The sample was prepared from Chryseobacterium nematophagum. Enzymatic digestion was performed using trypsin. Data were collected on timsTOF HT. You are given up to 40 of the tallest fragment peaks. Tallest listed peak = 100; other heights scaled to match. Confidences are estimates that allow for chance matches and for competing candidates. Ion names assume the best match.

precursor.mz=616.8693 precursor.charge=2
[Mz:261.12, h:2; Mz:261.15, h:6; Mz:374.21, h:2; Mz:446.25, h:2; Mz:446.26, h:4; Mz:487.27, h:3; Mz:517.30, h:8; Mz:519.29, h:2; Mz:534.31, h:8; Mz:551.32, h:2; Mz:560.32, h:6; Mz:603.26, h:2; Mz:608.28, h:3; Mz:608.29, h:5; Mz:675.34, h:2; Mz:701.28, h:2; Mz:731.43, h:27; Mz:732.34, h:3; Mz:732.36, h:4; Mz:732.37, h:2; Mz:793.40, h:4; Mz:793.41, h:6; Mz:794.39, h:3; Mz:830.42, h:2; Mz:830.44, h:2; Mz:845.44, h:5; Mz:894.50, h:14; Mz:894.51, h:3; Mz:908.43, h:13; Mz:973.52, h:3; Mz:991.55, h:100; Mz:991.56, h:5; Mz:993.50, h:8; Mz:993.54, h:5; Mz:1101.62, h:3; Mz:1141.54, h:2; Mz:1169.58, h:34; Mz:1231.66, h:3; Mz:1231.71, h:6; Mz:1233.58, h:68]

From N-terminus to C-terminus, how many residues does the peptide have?
Length: 11 residues.

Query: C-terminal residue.
Lysine (K).

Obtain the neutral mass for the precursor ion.
In daltons, 1231.724, from (m/z − 1.00728) × 2.

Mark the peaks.
| m/z | ion |
|---|---|
| 446.26 | y4 |
| 517.30 | y5 +A |
| 731.43 | y7 +LT |
| 894.50 | y8 +Y |
| 991.55 | y9 +P |
| 560.32 | y10^2 +K |
| 487.27 | b9^2 |
| 1101.62 | y10-H2O |
| 551.32 | y10-H2O^2 |
| 261.12 | PY internal |

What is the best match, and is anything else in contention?
IKPYLTAEGIK
Assignment confidence: 99%

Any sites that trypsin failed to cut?
It has none.

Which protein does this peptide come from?
DUF3109 family protein (D1631_06495, A0A3M7TDM1), residues 54 to 64.